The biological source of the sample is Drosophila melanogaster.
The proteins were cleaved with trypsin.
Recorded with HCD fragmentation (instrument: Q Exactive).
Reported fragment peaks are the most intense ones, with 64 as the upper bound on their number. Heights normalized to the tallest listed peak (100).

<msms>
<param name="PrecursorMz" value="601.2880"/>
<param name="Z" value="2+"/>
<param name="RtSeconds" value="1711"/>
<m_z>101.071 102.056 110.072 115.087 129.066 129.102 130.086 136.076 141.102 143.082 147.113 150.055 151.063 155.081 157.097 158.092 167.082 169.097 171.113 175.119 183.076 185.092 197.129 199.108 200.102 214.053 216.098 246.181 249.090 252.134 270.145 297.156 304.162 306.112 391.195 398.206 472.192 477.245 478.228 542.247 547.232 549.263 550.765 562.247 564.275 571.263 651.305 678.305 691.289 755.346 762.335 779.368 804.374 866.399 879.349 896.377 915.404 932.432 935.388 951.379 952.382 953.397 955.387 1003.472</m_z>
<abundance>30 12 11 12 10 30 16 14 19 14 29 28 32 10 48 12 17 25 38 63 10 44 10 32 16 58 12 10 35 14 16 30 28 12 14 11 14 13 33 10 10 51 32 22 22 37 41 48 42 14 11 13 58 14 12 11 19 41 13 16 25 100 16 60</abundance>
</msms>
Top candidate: TPAQLEEEER
Conf.: very strong, 99%
Not ruled out: none
Modified residues: none | Chemical formula: C49H80N14O21 | Precursor mass error: -0.7 ppm | Share of listed intensity explained: 35% | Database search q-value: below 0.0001 | Source protein: Bromodomain containing 7/9 (Brd7-9, Q9VLX2) | Location: 430-439 | Taxon: Drosophila melanogaster | Measured neutral mass: 1200.561 Da | Stretches of unproven order: none
Labelled peaks: 101.07 -> Imm-Q | 102.06 -> Imm-E | 158.09 -> y1-NH3 | 171.11 -> a2 | 175.12 -> y1 | 199.11 -> b2 | 252.13 -> b3-H2O | 270.15 -> b3 | 297.16 -> int. PAQ | 304.16 -> y2 | 398.21 -> b4 | 542.25 -> y9-NH3++ | 550.77 -> y9++ | 562.25 -> y4 | 691.29 -> y5 | 804.37 -> y6 | 915.40 -> y7-NH3 | 932.43 -> y7 | 1003.47 -> y8